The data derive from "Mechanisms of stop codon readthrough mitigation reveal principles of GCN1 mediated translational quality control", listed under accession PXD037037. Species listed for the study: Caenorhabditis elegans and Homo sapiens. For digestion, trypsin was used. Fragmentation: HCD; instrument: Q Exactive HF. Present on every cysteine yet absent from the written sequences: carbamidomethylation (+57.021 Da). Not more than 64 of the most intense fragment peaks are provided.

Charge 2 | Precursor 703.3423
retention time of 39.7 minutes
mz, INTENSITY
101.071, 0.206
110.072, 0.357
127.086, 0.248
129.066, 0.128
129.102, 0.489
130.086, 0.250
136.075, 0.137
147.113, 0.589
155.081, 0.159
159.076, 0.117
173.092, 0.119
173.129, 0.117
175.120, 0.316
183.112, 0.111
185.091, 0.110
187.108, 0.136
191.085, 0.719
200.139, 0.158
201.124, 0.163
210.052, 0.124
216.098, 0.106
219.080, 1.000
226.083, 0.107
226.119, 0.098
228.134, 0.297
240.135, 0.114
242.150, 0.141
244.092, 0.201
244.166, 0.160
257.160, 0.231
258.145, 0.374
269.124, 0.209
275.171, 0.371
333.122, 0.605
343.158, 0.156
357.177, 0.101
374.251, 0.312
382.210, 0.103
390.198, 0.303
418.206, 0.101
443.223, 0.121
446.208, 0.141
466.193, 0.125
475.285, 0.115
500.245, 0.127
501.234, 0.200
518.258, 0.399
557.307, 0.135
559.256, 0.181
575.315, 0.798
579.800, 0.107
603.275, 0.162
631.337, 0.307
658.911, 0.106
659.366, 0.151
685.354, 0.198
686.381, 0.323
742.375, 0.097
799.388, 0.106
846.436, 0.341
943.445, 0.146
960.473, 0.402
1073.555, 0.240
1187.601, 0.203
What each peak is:
ion	m/z
y1 +K	147.113
y2 +Q	275.171
y3 +D	390.198
y4 +Q	518.258
y5 +I	631.337
y7 +SQ	846.436
y8 +N	960.473
y9 +L	1073.555
y10 +N	1187.601
b2 +M[+15.9949]A	219.080
b3 +N	333.122
b4 +L	446.208
y1-H2O	129.102
y1-NH3	130.086
y2-H2O	257.160
y2-NH3	258.145
y4-H2O	500.245
y4-NH3	501.234
y6-NH3	742.375
y8-NH3	943.445
b2-CH4SO	155.081
b3-CH4SO	269.124
b4-CH4SO	382.210
a2	191.085
int. NL-CO	200.139
int. SQ	216.098
int. NL	228.134
int. QI	242.150
int. QD	244.092
int. IQD	357.177
int. LNSQ	443.223
immonium Q	101.071
Interpretation: M[+15.9949]ANLNSQIQDQK
Conf.: 99%
Backbone bonds with an ion: 9 of 11
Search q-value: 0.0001
Protein match: Dynactin subunit 1 (dnc-1, E2JKZ0)
Location: 627-638
Observed mass: 1404.670 Da
Order not fixed by the main ion series: M1-A2, S6-Q7